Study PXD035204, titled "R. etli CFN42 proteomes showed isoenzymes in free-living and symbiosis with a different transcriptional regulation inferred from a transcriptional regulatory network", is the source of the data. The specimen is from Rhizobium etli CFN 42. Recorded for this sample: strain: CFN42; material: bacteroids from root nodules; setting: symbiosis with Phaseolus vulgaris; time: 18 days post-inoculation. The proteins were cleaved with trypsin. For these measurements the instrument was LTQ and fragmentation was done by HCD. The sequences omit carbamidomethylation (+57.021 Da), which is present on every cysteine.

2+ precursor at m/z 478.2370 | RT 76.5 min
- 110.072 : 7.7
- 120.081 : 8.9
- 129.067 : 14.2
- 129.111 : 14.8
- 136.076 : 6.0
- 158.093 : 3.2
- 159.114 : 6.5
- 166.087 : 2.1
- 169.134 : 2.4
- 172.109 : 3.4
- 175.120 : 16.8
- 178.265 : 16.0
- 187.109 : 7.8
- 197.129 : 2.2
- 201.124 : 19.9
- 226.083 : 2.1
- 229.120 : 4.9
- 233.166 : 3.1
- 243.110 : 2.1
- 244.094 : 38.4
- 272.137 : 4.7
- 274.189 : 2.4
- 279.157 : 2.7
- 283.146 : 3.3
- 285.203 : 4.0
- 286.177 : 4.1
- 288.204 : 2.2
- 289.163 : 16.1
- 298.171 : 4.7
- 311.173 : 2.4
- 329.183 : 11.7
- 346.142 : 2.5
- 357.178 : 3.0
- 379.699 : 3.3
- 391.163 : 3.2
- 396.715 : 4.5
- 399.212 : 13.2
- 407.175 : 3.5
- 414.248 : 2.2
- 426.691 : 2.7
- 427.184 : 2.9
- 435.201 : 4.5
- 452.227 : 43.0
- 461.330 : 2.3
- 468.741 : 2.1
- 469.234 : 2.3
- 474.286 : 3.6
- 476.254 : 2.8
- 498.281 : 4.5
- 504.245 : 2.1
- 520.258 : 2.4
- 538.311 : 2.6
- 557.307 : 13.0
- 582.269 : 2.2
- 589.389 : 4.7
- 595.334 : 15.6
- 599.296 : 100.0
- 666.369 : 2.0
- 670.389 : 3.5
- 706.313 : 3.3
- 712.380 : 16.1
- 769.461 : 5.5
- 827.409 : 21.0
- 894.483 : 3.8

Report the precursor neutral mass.
The calculation (m/z − 1.00728) × 2 returns 954.459 Da.

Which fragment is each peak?
175.12 [y1 +R], 289.16 [y3 +GG], 452.23 [y4 +Y], 599.30 [y5 +F], 712.38 [y6 +I], 827.41 [y7 +D], 129.07 [b2 +GA], 244.09 [b3 +D], 357.18 [b4 +I], 504.25 [b5 +F], 158.09 [y1-NH3], 272.14 [y3-NH3], 435.20 [y4-NH3], 582.27 [y5-NH3], 226.08 [b3-H2O], 329.18 [a4], 476.25 [a5], 469.23 [prec-H2O++], 201.12 [internal DI-CO], 229.12 [internal DI], 120.08 [imm F], 136.08 [imm Y]

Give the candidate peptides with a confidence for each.
GADIFYGGR [very strong]

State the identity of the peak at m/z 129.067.
mz=129.067; ion=b2; description=the first 2 residues (GA), charge 1+